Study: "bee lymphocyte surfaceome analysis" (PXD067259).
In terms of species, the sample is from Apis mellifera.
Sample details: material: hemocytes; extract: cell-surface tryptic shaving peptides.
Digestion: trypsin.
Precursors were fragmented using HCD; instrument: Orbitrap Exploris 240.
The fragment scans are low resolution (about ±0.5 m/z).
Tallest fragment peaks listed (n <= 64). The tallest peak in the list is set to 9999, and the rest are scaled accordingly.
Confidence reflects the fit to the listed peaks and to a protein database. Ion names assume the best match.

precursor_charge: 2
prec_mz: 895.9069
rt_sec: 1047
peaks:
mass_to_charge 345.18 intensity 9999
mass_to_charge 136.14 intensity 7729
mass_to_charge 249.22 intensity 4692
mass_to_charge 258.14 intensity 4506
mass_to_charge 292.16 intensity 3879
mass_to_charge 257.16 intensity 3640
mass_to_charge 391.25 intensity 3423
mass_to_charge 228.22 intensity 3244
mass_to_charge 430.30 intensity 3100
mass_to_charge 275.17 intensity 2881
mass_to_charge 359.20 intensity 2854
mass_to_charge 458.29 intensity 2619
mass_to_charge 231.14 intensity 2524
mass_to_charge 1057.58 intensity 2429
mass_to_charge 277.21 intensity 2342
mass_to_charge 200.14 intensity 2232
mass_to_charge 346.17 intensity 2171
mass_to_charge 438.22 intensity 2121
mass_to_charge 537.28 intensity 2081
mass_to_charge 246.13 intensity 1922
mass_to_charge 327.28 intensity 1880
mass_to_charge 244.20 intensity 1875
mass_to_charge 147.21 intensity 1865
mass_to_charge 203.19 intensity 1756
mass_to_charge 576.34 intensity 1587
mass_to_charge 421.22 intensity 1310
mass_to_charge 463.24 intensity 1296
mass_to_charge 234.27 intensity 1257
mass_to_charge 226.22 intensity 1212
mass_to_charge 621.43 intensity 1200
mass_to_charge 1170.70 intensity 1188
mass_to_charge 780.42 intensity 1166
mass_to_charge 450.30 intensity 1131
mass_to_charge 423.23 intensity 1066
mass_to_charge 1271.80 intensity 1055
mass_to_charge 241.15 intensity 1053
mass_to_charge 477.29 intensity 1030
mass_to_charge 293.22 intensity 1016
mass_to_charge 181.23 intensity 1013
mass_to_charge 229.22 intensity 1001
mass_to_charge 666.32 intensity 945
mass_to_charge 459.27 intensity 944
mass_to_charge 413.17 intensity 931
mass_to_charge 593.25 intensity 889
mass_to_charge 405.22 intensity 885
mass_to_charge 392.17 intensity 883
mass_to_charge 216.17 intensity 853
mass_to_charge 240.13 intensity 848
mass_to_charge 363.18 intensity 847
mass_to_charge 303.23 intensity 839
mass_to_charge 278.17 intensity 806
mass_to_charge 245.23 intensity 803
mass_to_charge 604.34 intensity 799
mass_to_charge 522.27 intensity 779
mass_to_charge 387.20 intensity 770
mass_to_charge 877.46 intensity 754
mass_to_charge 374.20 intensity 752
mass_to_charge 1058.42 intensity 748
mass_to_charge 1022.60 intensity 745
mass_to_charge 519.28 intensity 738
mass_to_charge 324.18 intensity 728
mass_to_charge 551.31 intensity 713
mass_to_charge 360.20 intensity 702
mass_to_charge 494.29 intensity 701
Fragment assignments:
345.18,y3-H2O
249.22,a2
391.25,b3
1057.58,y9
277.21,b2
537.28,y5
147.21,y1
234.27,y2
621.43,b5
1170.70,y10
780.42,y7
450.30,y4
666.32,y6
593.25,a5
392.17,b3 iso1
216.17,y2-H2O
363.18,y3 or a3
604.34,b5-NH3
877.46,y8-NH3
374.20,b3-NH3
1058.42,y9 iso1
519.28,y5-H2O
Leading candidate: YLNETLYNNESSESK
ID confidence: 99%
Calculated mass: 1789.8006 Da; Error: -0.8 ppm; Explained intensity: 35%; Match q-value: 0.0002; Source protein: Ribosomal RNA-processing protein 8 (LOC724435, A0A7M7FYP0); Protein positions: 277-291; Observed mass: 1789.799 Da; Stretches of unproven order: Y1-L2, E4-T5, Y7-N8, S12-E13